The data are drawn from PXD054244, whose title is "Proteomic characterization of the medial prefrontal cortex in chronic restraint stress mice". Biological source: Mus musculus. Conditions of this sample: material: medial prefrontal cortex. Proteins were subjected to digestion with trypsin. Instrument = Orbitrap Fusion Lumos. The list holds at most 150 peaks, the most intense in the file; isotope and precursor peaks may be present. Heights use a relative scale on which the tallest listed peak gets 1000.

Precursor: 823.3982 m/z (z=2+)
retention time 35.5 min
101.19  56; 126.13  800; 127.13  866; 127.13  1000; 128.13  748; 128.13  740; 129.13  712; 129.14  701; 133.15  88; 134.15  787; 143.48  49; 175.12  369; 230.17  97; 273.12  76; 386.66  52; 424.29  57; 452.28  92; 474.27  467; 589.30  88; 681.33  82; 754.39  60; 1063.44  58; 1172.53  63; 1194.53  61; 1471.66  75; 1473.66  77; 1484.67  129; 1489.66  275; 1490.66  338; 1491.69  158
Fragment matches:
- 126.13: reporter ion
- 127.13: reporter ion
- 127.13: reporter ion
- 128.13: reporter ion
- 128.13: reporter ion
- 129.13: reporter ion
- 129.14: reporter ion
- 133.15: reporter ion
- 134.15: reporter ion
- 175.12: y1
- 273.12: y2-NH3
- 424.29: a1
- 452.28: b1
- 474.27: y4
- 589.30: y5
- 754.39: b4
- 1172.53: b8
- 1194.53: y11
- 1471.66: b11
Suggested sequence: (tmtpro)-FMGNSSEDALDR
Probability correct: 90%
Modified residues: a TMTpro tag on the N-terminus | Formula: C62[13C]7H109N17[15N]2O25S | Mass error: +4.9 ppm | Bonds covered: 5 of 11 | Order not fixed by the main ion series: M2-N4, S5-E7, A9-D11